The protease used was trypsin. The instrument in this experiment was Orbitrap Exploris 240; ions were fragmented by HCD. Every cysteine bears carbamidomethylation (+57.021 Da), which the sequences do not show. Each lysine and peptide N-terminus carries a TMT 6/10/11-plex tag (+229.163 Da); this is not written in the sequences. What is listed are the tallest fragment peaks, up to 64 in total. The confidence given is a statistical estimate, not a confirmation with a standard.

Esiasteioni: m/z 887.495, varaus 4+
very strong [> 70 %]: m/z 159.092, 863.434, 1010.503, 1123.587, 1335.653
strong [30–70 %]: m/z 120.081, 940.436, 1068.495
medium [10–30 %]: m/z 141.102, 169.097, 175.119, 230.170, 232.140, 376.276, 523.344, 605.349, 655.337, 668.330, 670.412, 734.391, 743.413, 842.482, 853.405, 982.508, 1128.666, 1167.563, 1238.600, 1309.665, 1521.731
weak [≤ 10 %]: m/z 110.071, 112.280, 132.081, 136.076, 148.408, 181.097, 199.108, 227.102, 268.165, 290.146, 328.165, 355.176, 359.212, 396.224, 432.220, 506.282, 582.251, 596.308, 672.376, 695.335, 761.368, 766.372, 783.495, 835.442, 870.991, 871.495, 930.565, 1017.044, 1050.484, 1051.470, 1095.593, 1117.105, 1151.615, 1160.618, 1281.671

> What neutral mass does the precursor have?
3545.951 Da, where the mass equals 4 times (m/z − 1.00728).

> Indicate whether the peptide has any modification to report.
No modification to report.

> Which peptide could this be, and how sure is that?
LEAEAVPEVSEKYEISSVPTFLFFK (confident, 98%)

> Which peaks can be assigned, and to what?
120.081 -> imm F | 842.482 -> b6+ | 743.413 -> b5+ | 670.412 -> y3+ | 523.344 -> y2+ | 376.276 -> y1+ | 1128.666 -> y7+ | 230.170 -> cleaved tag | 1151.615 -> b17-H2O++ | 268.165 -> int. AVP | 1017.044 -> b14++ | 783.495 -> y4+ | 672.376 -> b4+ | 1160.618 -> b17++ | 136.076 -> imm Y | 871.495 -> b12++ isotope | 930.565 -> y5+ | 870.991 -> b12++ | 1117.105 -> b16++